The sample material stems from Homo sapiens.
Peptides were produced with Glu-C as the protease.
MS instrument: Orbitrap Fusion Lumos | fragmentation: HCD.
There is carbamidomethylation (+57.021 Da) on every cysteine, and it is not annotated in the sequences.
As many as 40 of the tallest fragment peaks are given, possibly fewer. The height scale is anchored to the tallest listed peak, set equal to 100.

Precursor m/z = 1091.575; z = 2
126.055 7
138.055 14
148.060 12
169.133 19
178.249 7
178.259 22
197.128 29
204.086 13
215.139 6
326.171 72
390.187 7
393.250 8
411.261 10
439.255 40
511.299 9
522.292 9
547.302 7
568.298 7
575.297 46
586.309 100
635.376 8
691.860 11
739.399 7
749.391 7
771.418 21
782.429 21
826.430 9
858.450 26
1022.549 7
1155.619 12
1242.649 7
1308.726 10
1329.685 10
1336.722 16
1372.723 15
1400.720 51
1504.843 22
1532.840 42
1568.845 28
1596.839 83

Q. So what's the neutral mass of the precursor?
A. By the relation M = (m/z − 1.00728) × 2, M is 2181.135 Da.

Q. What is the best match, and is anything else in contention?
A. M(+15.99)RSALPVSPSISSAPVPVEIE - very strong, 99%

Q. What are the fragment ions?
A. 148.060 = y1, 169.133 = int. PV-CO, 197.128 = int. PV, 326.171 = int. PVE, 390.187 = y3, 393.250 = int. PVPV, 439.255 = int. PVEI, 511.299 = b5-CH4SO, 522.292 = int. PVPVE, 547.302 = a5, 568.298 = y5-H2O, 575.297 = b5, 586.309 = y5, 635.376 = int. PVPVEI, 691.860 = b14-H2O 2+, 749.391 = b15 2+, 771.418 = b7, 782.429 = y7, 858.450 = b8, 1155.619 = b11, 1242.649 = b12, 1329.685 = b13, 1336.722 = b14-CH4SO, 1372.723 = a14, 1400.720 = b14, 1532.840 = b16-CH4SO, 1568.845 = a16, 1596.839 = b16

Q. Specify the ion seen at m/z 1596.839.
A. The peak at m/z 1596.839 belongs to b16, i.e. the first 16 residues (MRSALPVSPSISSAPV), charge 1+.

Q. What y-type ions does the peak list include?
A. y1, y3, y5 and y7.